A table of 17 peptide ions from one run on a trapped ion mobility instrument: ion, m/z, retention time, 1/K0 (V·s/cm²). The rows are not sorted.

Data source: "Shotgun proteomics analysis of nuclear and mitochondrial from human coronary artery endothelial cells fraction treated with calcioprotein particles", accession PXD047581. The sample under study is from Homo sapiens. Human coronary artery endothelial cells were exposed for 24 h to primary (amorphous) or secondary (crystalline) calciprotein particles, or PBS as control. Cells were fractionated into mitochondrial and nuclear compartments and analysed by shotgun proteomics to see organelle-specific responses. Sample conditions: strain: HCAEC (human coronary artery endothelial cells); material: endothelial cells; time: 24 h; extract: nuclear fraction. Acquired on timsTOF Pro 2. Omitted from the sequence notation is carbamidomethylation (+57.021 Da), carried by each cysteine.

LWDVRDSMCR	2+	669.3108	21.5	0.970
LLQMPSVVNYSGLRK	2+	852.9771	33.2	1.133
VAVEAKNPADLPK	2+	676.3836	14.3	1.017
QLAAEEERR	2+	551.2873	7.1	0.871
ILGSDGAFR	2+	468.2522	18.2	0.810
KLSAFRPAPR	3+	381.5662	8.7	0.756
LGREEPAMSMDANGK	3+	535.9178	12.5	0.788
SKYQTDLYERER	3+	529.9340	9.1	0.812
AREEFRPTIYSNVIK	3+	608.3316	22.1	0.866
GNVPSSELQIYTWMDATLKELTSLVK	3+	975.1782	54.5	1.195
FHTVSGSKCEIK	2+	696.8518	7.8	1.019
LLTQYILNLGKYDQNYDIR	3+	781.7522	44.3	1.037
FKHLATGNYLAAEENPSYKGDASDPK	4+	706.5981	17.7	0.964
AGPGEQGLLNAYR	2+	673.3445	22.7	0.958
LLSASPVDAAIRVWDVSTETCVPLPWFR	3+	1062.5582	53.1	1.097
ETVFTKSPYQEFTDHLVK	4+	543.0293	32.7	0.867
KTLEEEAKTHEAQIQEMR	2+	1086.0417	16.8	1.202